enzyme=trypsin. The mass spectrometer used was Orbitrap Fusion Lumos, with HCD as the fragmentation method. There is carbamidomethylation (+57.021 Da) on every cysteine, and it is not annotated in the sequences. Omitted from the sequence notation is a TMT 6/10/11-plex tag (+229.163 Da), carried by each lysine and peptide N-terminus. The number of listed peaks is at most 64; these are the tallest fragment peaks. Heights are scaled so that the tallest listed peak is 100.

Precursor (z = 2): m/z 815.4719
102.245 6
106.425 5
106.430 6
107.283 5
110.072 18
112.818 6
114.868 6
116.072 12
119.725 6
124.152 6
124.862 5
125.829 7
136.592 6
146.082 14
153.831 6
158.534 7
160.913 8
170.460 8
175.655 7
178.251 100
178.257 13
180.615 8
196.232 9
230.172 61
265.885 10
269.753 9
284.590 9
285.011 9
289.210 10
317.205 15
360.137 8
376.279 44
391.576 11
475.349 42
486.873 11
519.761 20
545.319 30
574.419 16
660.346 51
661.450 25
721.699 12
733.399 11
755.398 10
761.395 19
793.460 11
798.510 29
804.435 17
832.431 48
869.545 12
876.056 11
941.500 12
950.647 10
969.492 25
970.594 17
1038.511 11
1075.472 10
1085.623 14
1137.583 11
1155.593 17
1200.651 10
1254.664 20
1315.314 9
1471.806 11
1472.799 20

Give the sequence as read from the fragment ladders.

The precursor, m/z 815.4719 with charge state 2+, has neutral mass 1628.929 Da.

y ions: C-terminus first, starting mass water plus a proton (19.018):
y1 376.279: +357.261 = K(+229.16)
y2 475.349: +99.070 = V
y3 574.419: +99.070 = V
y4 661.450: +87.031 = S
y5 798.510: +137.060 = H
y6 869.545: +71.035 = A
y7 970.594: +101.049 = T
y8 1085.623: +115.029 = D
y9 1200.651: +115.028 = D
Subtract the last y ion from the whole peptide (MH+): 429.29 = a gap, perhaps L/I + S, or T + V, after taking off the terminal +229.16

b series from the N-terminal end, starting value H+ (1.007):
b1 317.205: +316.198 = S with the terminal +229.16
b3 545.319: +228.114 = a gap, perhaps D + L/I, or E + V
b4 660.346: +115.027 = D
b5 761.395: +101.049 = T
b6 832.431: +71.036 = A
b7 969.492: +137.061 = H
b9 1155.593: +186.101 = a gap, perhaps S + V
b10 1254.664: +99.071 = V
Going from the last b ion to the whole peptide (MH+ minus water): 357.26 = K(+229.16)

The complement of y 1200.651 lies 113.09 from b 317.205: L/I

The peptide SLDDTAHSVVK is the match, with a theoretical mass of 1628.914 Da. Note that the steps do not separate L from I.

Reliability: 0.99
Explained peaks: 230.17 [cleaved tag], 660.35 [b4], 832.43 [b6], 376.28 [y1], 475.35 [y2], 545.32 [b3], 798.51 [y5], 661.45 [y4], 969.49 [b7], 1254.66 [b10], 519.76 [b8-H2O²⁺], 761.40 [b5], 110.07 [H immonium], 1155.59 [b9], 970.59 [y7], 804.44 [a6], 574.42 [y3], 317.21 [b1], 1085.62 [y8], 941.50 [a7], 869.55 [y6], 1038.51 [b8-H2O], 1137.58 [b9-H2O], 733.40 [a5], 1200.65 [y9], 289.21 [a1]